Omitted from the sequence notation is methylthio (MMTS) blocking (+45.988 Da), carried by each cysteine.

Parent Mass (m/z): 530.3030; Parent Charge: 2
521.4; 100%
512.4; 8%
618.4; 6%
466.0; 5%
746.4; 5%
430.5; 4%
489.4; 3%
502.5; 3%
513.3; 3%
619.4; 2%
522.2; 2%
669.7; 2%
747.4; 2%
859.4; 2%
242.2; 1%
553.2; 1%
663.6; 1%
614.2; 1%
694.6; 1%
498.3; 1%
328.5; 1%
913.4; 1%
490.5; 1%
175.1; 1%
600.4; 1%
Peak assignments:
- 489.4: y5
- 618.4: y6 +E
- 746.4: y7 +K
- 430.5: y8(2+) +I
- 466.0: y9(2+) +A
- 521.4: prec-18(2+)
- 490.5: y5 M+1
- 619.4: y6 M+1
- 747.4: y7 M+1
What it could be:
1. EAIKEAASLK	0.99
Formula: C46H82N12O16; Theoretical neutral mass: 1058.5972 Da; Precursor mass error: -5.4 ppm; Backbone bonds with an ion: 5 of 9; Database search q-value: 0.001; Residues whose order the peaks leave open: A6-K10

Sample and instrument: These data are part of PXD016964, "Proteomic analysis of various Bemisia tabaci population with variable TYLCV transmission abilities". The biological material was derived from Bemisia tabaci. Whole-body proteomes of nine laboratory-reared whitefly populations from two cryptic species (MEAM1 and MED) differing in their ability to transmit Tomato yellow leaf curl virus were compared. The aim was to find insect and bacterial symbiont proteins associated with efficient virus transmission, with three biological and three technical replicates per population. Sample details: material: whole adult insects; medium: cotton seedlings. Digestion was done with trypsin. Acquisition was done on LTQ Orbitrap Velos. Expect fragment mass errors of up to 0.5 m/z.